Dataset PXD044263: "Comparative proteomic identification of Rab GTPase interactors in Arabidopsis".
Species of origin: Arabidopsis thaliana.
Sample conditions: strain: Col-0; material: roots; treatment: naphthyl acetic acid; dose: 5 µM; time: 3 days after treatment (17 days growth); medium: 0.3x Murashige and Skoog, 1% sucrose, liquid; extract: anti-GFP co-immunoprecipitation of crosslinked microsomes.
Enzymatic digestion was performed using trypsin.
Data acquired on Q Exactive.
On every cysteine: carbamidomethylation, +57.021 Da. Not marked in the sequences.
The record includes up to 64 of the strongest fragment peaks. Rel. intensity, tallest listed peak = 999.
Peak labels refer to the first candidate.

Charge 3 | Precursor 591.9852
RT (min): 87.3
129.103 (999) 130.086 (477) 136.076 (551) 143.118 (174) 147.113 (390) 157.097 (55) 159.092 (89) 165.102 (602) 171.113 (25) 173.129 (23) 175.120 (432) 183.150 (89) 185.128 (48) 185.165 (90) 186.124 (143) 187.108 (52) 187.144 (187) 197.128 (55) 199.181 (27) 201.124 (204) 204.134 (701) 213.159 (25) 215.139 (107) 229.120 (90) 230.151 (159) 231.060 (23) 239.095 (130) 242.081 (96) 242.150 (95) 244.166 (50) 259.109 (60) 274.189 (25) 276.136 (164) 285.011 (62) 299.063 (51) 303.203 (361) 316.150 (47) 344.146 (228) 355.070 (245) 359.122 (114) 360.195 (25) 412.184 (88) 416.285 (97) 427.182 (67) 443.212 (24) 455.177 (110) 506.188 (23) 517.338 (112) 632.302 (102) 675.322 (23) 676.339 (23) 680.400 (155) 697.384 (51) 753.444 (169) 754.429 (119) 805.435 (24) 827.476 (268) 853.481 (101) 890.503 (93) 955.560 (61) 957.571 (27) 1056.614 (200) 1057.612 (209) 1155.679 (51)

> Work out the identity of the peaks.
147.11 (y1), 204.13 (y2), 303.20 (y3), 416.29 (y4), 517.34 (y5), 680.40 (y6), 827.48 (y7), 955.56 (y8), 1056.61 (y9), 1155.68 (y10), 276.14 (b2), 506.19 (b4), 129.10 (y1-H2O), 130.09 (y1-NH3), 186.12 (y2-H2O), 187.11 (y2-NH3), 805.44 (y14-NH3(2+)), 259.11 (b2-NH3), 344.15 (internal-DDL), 359.12 (internal-QDD), 412.18 (internal-FYT), 443.21 (internal-DDLV), 136.08 (Imm-Y), 1057.61 (y9 13C)

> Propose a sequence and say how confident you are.
FQDDLVTKFYTLVGK - 0.99

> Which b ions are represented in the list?
b2 and b4.